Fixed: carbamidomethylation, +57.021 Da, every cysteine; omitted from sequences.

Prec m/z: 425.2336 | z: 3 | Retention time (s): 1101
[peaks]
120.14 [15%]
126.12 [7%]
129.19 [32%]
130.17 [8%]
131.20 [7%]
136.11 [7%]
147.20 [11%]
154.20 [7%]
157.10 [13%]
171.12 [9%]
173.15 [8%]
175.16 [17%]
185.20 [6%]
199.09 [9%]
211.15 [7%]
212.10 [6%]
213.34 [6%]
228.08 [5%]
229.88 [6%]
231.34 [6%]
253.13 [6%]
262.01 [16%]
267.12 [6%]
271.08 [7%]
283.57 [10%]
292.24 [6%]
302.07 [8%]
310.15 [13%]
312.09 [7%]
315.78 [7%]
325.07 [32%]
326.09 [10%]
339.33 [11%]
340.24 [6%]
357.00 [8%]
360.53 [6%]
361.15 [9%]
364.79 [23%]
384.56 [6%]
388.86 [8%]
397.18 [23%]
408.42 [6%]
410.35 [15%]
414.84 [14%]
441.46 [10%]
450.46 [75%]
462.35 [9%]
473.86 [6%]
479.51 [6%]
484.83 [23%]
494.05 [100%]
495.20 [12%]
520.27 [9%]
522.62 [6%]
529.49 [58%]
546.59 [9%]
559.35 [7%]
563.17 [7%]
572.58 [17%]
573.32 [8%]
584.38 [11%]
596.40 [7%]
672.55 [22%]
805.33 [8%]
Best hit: ESASARPLTVSR 99%
Molecular formula: C52H92N18O19
Precursor mass error: +0.3 ppm
Share of listed intensity explained: 42%
Fragment assignments: 157.10 y1-H2O, 175.16 y1, 199.09 b2-H2O, 262.01 y2, 302.07 b6^2+, 361.15 y3, 414.84 y7^2+, 450.46 y8^2+, 462.35 y4, 494.05 y9^2+, 529.49 y10^2+, 573.32 y11^2+, 672.55 y6

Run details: Biological source: Methylorubrum extorquens PA1. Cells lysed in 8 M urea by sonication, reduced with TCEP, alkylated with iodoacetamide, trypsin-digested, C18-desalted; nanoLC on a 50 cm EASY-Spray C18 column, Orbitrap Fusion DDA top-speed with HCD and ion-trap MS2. Sample details: strain: PA1; material: bacterial cells. enzyme=trypsin. MS2 spectra: HCD, acquired on Orbitrap Fusion. Expect fragment mass errors of up to 0.5 m/z.